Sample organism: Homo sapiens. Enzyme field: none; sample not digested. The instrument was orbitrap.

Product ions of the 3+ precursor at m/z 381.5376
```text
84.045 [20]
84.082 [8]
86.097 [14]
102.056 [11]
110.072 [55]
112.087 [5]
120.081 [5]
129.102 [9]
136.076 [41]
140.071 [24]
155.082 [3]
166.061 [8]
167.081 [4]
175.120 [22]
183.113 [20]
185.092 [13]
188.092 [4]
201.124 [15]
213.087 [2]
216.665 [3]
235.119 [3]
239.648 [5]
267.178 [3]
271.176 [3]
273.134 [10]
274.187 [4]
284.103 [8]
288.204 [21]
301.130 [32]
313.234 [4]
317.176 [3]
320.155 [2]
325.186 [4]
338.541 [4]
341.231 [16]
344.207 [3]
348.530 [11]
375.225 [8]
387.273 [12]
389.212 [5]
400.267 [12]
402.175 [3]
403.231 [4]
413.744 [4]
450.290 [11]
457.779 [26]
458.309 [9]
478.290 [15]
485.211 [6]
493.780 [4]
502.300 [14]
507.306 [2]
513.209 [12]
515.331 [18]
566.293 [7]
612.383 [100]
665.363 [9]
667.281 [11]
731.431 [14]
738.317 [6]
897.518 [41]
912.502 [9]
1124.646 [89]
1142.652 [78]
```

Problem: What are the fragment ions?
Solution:
ion	m/z
imm(E-H2O)	84.045
imm(L/I)	86.097
a1	102.056
imm(H)	110.072
imm(R-NH3)	112.087
imm(Y)	136.076
y1	175.120
b2-H2O	213.087
y2-NH3	271.176
y2	288.204
int(PGAV)	325.186
y7++	375.225
y3	387.273
int(TYH)	402.175
y4	458.309
b4-H2O	513.209
y5	515.331
y6	612.383
b6-H2O	667.281
b7-H2O	738.317
y8	912.502

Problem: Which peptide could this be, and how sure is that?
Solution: ETYHPGAVIR
Certainty: firm, 99%

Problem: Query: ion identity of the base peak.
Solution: That's y6 at m/z 612.383, in other words the last 6 residues (PGAVIR), charge 1+.